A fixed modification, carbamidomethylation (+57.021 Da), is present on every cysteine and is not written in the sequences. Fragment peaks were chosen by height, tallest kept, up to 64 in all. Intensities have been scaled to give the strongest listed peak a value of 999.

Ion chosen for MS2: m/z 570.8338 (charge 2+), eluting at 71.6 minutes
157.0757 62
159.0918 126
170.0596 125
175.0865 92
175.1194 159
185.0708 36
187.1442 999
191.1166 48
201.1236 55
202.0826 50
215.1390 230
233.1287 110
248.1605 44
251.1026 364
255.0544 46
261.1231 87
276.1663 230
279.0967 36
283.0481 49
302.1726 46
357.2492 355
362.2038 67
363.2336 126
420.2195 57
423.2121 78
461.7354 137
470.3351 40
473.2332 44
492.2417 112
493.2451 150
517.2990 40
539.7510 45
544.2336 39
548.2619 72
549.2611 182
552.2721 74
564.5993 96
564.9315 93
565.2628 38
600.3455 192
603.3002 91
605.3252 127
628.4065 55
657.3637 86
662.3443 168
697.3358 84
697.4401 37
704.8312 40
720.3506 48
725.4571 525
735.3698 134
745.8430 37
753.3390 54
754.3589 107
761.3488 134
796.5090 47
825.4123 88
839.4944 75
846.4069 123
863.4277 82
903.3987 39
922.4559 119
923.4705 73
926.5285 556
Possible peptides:
- TISNPGTLPIK (near certain, 99%)
Mods: none; Calculated monoisotopic mass: 1139.6550 Da; Cleavages seen: 6 of 10; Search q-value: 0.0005; Species: Aquifex aeolicus; Cleavage: one end was not made by the enzyme
Annotation:
m/z 187.1442: a2
m/z 215.1390: b2
m/z 302.1726: b3
m/z 357.2492: y3
m/z 363.2336: y7^2+
m/z 470.3351: y4
m/z 552.2721: b6-H2O
m/z 628.4065: y6
m/z 725.4571: y7
m/z 839.4944: y8
m/z 926.5285: y9

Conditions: Biological source: Aquifex aeolicus. Recorded for this sample: strain: VF5; material: cells; medium: SME mineral medium with thiosulfate under H2/CO2; time: late exponential phase; extract: total protein extract (5% SDS), S-Trap digestion. Protease: trypsin. The mass spectrometer used was Q Exactive, with HCD as the fragmentation method.